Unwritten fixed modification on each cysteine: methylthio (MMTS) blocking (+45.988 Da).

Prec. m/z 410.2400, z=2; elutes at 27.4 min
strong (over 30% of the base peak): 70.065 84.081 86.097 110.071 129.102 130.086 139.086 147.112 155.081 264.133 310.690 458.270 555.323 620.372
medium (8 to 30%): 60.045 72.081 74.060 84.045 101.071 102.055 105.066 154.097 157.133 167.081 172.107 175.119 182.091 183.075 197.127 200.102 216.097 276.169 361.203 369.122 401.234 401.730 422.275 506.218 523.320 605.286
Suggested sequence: QAPTFKK (confidence 95%)
Chemical formula: C38H62N10O10 | Calculated mass: 818.4650 Da | Precursor error: +0.5 ppm | Explained intensity: 45% | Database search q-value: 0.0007 | From protein: Peroxiredoxin TSA1 (TSA1, P34760) | Residues: 8-14 | Taxon: Saccharomyces cerevisiae | Order not fixed by the main ion series: Q1-A2, F5-K6
Labelled peaks:
- 70.07: immonium P
- 74.06: immonium T
- 84.05: immonium Q-NH3
- 84.08: immonium K-NH3
- 101.07: a1+
- 129.10: y1-H2O+
- 130.09: y1-NH3+
- 147.11: y1+
- 172.11: a2+
- 182.09: b2-H2O+
- 183.08: b2-NH3+
- 200.10: b2+
- 310.69: y5++
- 401.23: parent-H2O++
- 422.28: y3+
- 523.32: y4+
- 620.37: y5+

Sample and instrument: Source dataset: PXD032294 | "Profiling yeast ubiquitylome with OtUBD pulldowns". Origin (species): Saccharomyces cerevisiae. Conditions of this sample: material: whole cell lysate, affinity pulldown eluate; medium: YPD; time: mid-exponential phase. The enzyme used for digestion was trypsin. Spectrometer: Q Exactive.